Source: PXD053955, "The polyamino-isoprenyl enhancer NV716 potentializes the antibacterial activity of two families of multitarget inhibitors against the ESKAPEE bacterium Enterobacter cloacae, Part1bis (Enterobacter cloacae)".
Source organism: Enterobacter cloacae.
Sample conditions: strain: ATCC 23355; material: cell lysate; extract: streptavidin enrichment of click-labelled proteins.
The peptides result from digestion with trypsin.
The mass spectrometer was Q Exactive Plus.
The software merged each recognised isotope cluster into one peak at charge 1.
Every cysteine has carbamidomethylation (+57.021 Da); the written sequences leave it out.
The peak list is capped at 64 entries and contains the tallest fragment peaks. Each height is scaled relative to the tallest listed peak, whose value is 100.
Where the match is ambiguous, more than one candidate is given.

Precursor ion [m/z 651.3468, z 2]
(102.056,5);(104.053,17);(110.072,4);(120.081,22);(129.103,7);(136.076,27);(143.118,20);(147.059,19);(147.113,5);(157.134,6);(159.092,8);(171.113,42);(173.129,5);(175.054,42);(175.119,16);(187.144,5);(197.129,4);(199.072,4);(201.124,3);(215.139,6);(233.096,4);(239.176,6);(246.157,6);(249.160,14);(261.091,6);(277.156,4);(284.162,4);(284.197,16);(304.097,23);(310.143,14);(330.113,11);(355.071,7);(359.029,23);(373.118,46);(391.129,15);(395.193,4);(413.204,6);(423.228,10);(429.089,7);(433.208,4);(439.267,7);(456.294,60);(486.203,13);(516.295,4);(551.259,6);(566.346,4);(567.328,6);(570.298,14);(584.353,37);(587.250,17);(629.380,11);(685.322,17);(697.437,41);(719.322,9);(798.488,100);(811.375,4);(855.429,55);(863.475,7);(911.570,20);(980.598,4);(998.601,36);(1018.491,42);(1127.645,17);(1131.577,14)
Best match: [+43.0058]-MESLTLQPIAR [probable, 90%]
Mods: carbamylation on the N-terminus
Mass error: -1.4 ppm
Share of listed intensity explained: 55%
Species: Enterobacter cloacae
Measured neutral mass: 1300.679 Da
Ions assigned: 175.119 = y1+, 246.157 = y2+, 456.294 = y4+, 584.353 = y5+, 697.437 = y6+, 798.488 = y7+, 911.570 = y8+, 998.601 = y9+, 1127.645 = y10+, 175.054 = b1+, 304.097 = b2+, 391.129 = b3+, 439.267 = y4-NH3+, 567.328 = y5-NH3+, 980.598 = y9-H2O+, 373.118 = b3-H2O+, 486.203 = b4-H2O+, 587.250 = b5-H2O+, 147.059 = a1+, 173.129 = int SL-CO, 187.144 = int LT-CO, 197.129 = int LT-H2O, 201.124 = int SL, 215.139 = int LT, 102.056 = imm(E), 104.053 = imm(M)